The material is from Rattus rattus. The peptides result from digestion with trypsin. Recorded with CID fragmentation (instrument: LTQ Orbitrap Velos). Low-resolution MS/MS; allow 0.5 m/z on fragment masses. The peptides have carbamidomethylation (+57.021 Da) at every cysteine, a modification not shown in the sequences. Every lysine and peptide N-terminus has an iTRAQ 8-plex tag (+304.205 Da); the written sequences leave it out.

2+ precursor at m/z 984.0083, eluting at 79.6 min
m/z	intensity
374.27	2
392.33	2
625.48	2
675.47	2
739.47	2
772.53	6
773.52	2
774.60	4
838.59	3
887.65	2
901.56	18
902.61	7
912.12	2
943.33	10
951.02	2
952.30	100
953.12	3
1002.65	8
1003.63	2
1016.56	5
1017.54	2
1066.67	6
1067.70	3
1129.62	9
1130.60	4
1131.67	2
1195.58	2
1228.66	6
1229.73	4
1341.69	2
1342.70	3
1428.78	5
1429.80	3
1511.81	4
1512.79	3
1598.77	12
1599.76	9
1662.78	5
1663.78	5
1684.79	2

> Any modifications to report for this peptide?
Yes. What should be reported: oxidation on M2.

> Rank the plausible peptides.
* SM(ox)SLVLDEFYSSLR - 99%

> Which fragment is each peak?
y(7) 901.56
y(9) 1129.62
y(7) 13C 902.61
y(10) 1228.66
b(7) 1066.67
y(6) 772.53
y(8) 1016.56
y(12) 1428.78
y(9) 13C 1130.60
y(10) 13C 1229.73
b(9) 1342.70
y(12) 13C 1429.80
b(5) 838.59
b(7) 13C 1067.70
y(8) 13C 1017.54
b(4) 739.47
y(11) 1341.69
b(8) 1195.58
b(1) 392.33
y(6) 13C 773.52
y(5) 625.48

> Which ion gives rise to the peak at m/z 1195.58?
The m/z 1195.58 peak is b(8), meaning the first 8 residues (SMSLVLDE), charge 1+.

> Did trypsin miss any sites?
None were missed.

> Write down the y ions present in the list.
y5, y6, y7, y8, y9, y10, y11 and y12.